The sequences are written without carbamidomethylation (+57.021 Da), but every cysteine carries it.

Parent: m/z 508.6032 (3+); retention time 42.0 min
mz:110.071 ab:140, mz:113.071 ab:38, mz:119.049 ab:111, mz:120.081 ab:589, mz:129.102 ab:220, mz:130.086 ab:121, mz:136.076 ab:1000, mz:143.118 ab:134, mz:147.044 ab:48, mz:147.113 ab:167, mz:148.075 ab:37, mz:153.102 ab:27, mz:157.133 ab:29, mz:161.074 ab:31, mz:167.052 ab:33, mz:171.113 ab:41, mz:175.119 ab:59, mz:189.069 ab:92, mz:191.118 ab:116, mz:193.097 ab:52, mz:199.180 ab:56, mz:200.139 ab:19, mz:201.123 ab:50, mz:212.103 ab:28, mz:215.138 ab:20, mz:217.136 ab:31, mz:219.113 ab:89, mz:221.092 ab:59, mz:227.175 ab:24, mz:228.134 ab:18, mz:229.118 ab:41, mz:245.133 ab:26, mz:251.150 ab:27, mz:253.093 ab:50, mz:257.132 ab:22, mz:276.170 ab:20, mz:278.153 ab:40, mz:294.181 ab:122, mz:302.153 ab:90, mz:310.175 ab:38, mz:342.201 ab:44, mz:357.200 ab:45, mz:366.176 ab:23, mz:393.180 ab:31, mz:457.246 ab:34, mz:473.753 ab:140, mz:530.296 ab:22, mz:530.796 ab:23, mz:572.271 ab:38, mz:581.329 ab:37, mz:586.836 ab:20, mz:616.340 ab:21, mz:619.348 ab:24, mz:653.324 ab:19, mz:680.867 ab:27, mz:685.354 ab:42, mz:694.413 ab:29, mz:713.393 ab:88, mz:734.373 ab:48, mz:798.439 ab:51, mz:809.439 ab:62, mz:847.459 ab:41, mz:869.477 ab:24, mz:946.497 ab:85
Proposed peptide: YGMLIHDLSSIFK
Estimated probability: 0.99
Backbone bonds with an ion: 10 of 12
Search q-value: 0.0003
Neutral mass: 1522.788 Da
Order taken from the database: S9-I11
Peak annotations: 110.071: imm(H), 120.081: imm(F), 129.102: y1-H2O, 130.086: y1-NH3, 136.076: imm(Y), 147.113: y1, 161.074: internal GM-CO, 189.069: internal GM, 193.097: a2, 199.180: internal LI-CO, 201.123: internal LS, 217.136: internal ML-CO, 221.092: b2, 227.175: internal LI, 229.118: internal DL, 245.133: internal ML, 251.150: internal IH, 253.093: internal HD, 276.170: y2-H2O, 294.181: y2, 302.153: internal GML, 366.176: internal IHD, 473.753: y8²⁺, 530.296: y9²⁺, 530.796: y9²⁺ 13C, 581.329: y5, 586.836: y10²⁺, 680.867: y12²⁺, 694.413: y6, 809.439: y7, 946.497: y8

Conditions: Protein digestion was performed with trypsin. How were the spectra acquired? On Q Exactive, using HCD.